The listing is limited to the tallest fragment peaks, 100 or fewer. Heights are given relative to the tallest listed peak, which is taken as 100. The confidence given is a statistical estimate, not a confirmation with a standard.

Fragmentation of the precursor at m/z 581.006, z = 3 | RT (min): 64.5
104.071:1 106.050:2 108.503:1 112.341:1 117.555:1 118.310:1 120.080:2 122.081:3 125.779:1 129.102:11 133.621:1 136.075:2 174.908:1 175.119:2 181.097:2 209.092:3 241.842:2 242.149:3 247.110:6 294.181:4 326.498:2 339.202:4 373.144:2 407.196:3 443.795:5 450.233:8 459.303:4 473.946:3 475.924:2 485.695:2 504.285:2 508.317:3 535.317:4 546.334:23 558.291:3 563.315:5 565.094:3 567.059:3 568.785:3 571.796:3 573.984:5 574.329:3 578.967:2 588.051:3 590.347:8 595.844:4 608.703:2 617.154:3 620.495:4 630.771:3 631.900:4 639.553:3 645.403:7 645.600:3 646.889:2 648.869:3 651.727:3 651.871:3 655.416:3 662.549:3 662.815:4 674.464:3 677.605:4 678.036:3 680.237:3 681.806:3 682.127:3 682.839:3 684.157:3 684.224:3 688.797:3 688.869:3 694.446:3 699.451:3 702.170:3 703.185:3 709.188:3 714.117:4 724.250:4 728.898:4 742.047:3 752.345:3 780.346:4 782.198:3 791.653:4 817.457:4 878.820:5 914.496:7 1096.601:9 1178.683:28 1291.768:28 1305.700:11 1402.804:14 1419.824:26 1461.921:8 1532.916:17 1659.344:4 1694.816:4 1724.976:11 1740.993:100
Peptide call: (pyro)-QPIQIYEKIVSGKVR
Est. probability: 0.99
Formula: C80H133N21O22 | Share of listed intensity explained: 53% | Stretches of unproven order: Q1-P2, K8-I9, G12-V14
Fragment ions: Imm-Y at 136.08 | y1 at 175.12 | a2 at 181.10 | b2 at 209.09 | a3 at 294.18 | int. PIQ at 339.20 | y8(2+) at 443.80 | b4 at 450.23 | y4 at 459.30 | y12(3+) at 473.95 | y9(2+) at 508.32 | y5 at 546.33 | b5 at 563.32 | y6 at 645.40 | b9 at 1096.60 | y10 at 1178.68 | y11 at 1291.77 | y12-17 at 1402.80 | y12 at 1419.82 | y13 at 1532.92 | parent at 1740.99

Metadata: The origin of the sample is Bos taurus. The peptides went into the measurement without being digested by a protease.